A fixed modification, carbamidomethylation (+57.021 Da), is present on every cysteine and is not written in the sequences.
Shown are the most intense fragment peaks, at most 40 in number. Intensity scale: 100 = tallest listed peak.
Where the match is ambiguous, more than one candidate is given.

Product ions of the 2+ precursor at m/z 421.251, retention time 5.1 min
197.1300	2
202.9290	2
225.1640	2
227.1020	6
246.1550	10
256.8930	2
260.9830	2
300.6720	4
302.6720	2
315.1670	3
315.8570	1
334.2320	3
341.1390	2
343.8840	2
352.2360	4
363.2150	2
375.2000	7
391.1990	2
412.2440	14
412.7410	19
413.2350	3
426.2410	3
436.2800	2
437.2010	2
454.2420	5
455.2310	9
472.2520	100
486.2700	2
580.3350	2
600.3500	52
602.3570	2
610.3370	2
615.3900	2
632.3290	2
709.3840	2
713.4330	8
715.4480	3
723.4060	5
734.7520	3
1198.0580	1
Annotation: {"y2 +AR": 246.16, "y3 +E": 375.20, "y4 +P": 472.25, "y5 +K": 600.35, "y5^2": 300.67, "y6 +L": 713.43, "y4-18": 454.24, "y4-17": 455.23, "b3-18": 352.24, "prec-18^2": 412.24, "prec-17^2": 412.74, "int(PE)": 227.10}
Rank 1: QLKPEAR
Estimated probability: 99%
Alternative assignments: n/a
Calculated mass: 840.4818 Da
Share of listed intensity explained: 80%
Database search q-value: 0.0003
Taxon: Flavobacterium johnsoniae

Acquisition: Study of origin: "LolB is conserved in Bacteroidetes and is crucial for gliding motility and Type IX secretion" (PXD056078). Source organism: Flavobacterium johnsoniae. Enzyme: trypsin. Measured on timsTOF Pro.